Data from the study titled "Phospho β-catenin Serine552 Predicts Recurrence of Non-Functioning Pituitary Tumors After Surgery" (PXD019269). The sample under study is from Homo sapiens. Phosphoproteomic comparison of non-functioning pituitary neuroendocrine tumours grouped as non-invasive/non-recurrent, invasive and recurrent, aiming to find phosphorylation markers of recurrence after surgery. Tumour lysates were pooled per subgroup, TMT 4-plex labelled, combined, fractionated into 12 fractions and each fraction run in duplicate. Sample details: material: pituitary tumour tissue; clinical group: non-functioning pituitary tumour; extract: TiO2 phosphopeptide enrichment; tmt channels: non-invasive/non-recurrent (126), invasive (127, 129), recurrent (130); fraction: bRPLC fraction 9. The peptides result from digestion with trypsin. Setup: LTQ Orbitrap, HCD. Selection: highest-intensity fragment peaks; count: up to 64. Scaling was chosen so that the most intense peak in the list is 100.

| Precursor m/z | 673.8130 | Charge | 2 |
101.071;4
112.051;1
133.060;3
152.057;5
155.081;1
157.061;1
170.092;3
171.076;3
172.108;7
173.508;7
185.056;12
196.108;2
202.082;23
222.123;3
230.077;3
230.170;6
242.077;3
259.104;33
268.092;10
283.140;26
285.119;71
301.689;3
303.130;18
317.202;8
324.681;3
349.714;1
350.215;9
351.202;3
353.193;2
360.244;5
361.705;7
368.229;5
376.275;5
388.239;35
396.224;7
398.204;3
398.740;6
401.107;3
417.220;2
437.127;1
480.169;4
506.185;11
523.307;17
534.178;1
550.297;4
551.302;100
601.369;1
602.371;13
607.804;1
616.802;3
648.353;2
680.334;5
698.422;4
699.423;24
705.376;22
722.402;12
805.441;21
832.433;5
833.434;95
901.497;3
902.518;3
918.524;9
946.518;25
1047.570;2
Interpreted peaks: y1 (133.060), y3 (401.107), b1 (317.202), b2 (388.239), b3 (551.302), b4 (648.353), b5 (705.376), b6 (833.434), b7 (946.518), b8 (1047.570), y2-H3PO4 (202.082), y3-H3PO4 (303.130), a2 (360.244), a3 (523.307), a6 (805.441), a7 (918.524), PG internal (155.081), PGQ internal (283.140), PGQI internal (396.224), imm Q (101.071), cleaved tag (230.170)
Ranking:
#1 [TMT6plex]-SAYPGQITS[Phospho]N: 0.99
Mods: a TMT 6/10/11-plex tag on the N-terminus and phosphorylation on S9
Chemical formula: C52[13C]4H89N13[15N]O22P
Calculated mass: 1345.6118 Da
Mass error: -0.3 ppm
Share of listed intensity explained: 59%
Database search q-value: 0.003